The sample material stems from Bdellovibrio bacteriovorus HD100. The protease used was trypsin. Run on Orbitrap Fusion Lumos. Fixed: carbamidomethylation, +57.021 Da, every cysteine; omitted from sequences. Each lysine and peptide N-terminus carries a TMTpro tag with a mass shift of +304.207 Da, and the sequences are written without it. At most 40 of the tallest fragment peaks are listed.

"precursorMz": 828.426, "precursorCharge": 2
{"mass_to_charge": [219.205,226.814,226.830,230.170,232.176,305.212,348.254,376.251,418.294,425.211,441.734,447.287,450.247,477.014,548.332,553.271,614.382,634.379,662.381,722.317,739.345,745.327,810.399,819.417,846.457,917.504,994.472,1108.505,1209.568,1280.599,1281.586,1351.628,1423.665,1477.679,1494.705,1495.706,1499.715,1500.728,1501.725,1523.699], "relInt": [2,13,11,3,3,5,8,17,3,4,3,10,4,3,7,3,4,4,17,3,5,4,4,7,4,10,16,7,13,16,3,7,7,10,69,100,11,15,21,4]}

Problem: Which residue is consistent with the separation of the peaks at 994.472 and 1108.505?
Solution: Peak-to-peak difference 114.033; matches asparagine (N), residue mass 114.043.

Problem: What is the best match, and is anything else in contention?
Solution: AATNPSAWQSYR, probability 99%

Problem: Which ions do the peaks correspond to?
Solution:
| m/z | ion |
|---|---|
| 376.251 | b1 |
| 662.381 | b4 |
| 1280.599 | y11 |
| 994.472 | y8 |
| 1209.568 | y10 |
| 447.287 | b2 |
| 917.504 | b7 |
| 348.254 | a1 |
| 1108.505 | y9 |
| 548.332 | b3 |
| 819.417 | precursor-H2O 2+ |
| 739.345 | y5 |
| 305.212 | cleaved tag |
| 634.379 | a4 |
| 846.457 | b6 |
| 425.211 | y3 |
| 810.399 | y6 |
| 553.271 | y4 |
| 722.317 | y5-NH3 |

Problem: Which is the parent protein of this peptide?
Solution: Uncharacterized protein (Bd3345, Q6MI31), residues 223 to 234.

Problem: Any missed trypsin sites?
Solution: Zero missed sites.